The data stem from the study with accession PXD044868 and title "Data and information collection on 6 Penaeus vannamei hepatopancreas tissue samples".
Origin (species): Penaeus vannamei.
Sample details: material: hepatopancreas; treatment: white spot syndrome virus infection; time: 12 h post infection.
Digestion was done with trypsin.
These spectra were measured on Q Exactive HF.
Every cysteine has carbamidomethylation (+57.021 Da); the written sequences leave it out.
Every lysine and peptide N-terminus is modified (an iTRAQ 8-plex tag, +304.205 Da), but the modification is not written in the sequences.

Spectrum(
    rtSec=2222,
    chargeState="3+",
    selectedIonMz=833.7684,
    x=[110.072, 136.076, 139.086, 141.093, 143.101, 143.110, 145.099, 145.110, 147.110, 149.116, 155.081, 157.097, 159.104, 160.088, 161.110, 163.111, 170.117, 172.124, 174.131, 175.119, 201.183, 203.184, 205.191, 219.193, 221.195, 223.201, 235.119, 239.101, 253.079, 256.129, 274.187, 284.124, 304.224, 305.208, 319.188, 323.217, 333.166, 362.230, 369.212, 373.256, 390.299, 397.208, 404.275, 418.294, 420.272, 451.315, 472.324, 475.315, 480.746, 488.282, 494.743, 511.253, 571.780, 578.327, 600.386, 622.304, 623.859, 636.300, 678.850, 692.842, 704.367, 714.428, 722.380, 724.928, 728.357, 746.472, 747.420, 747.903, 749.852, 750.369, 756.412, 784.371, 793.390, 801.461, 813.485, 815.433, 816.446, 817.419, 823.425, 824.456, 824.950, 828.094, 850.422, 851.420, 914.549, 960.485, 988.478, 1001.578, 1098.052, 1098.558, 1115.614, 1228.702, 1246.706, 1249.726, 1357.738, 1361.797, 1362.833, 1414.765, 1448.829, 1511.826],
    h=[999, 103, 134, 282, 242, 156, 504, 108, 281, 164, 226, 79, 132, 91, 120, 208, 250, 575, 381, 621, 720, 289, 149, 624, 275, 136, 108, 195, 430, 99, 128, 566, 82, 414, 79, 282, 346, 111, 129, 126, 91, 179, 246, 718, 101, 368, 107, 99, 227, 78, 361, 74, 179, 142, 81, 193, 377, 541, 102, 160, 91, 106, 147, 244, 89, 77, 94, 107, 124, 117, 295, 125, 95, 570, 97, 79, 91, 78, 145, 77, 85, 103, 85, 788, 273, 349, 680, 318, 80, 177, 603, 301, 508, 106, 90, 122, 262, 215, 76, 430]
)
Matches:
  LCGSEHPGEINSLSNQVVVR (0.99)
Mods: only the fixed ones; Precursor mass error: -0.8 ppm; Intensity explained: 48%; Backbone bonds with an ion: 18 of 19; Source protein: Putative cubilin-like (C7M84_017099, A0A3R7PZX7); Location: 105-124; Species: Penaeus vannamei; Precursor neutral mass: 2498.283 Da
Fragment annotation: 110.07 -> immonium H; 155.08 -> internal-PG; 175.12 -> y1; 235.12 -> internal-HP; 274.19 -> y2; 284.12 -> internal-PGE; 373.26 -> y3; 390.30 -> a1; 397.21 -> internal-PGEI; 418.29 -> b1; 472.32 -> y4; 494.74 -> b6^2+; 511.25 -> internal-PGEIN; 571.78 -> b8^2+; 578.33 -> b2; 600.39 -> y5; 636.30 -> b9^2+; 692.84 -> b10^2+; 704.37 -> b4-H2O; 714.43 -> y6; 722.38 -> b4; 747.42 -> y14-H2O^2+; 747.90 -> y14-NH3^2+; 756.41 -> y14^2+; 784.37 -> b12-H2O^2+; 793.39 -> b12^2+; 801.46 -> y7; 823.43 -> a5; 824.95 -> y15^2+; 828.09 -> precursor-NH3^3+; 851.42 -> b5; 914.55 -> y8; 960.49 -> a6; 988.48 -> b6; 1001.58 -> y9; 1115.61 -> y10; 1228.70 -> y11; 1357.74 -> y12; 1414.77 -> y13; 1511.83 -> y14